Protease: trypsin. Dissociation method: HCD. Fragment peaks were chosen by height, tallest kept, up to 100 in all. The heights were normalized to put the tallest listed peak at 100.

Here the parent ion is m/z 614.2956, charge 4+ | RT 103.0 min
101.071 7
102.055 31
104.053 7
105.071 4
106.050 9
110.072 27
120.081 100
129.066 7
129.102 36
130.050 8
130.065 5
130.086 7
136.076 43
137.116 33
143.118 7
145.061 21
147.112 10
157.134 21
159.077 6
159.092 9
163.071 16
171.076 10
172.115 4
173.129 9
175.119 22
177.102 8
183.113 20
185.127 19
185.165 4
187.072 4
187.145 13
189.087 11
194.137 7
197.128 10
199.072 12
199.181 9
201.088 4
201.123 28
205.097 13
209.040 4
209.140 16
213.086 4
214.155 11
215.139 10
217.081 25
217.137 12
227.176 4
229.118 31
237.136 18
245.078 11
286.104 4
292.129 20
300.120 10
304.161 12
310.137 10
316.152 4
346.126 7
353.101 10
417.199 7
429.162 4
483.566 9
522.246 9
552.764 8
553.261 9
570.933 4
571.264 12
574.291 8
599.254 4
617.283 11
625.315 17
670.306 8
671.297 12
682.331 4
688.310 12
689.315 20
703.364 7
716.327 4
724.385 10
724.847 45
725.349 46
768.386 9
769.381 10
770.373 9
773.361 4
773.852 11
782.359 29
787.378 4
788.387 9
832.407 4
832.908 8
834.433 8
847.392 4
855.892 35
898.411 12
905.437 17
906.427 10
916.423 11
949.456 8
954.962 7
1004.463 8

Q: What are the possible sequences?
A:
1. LDTSEVVFN[Deamidated]SKEQGSWGREER (very strong)

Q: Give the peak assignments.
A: 120.081 Imm-F, 725.349 y(12)(2+) isotope, 724.847 y(12)(2+), 855.892 y(14)(2+), 102.055 Imm-E, 229.118 b(2), 782.359 y(13)(2+), 201.123 a(2), 175.119 y(1), 905.437 y(15)(2+), 304.161 y(2), 773.852 y(13)-17(2+), 617.283 y(10)(2+), 483.566 y(12)(3+), 159.092 Imm-W, 553.261 y(9)(2+) isotope, 552.764 y(9)(2+), 954.962 y(16)(2+), 417.199 b(4), 101.071 Imm-Q, 570.933 y(14)(3+), 716.327 y(12)-17(2+), 832.407 y(6), 316.152 internal SEV, 773.361 y(13)-18(2+)

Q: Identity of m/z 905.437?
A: It is y(15)(2+) at m/z 905.437: the last 15 residues (VFNSKEQGSWGREER), charge 2+.

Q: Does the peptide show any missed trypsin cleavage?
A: 2 (after K11 and R18).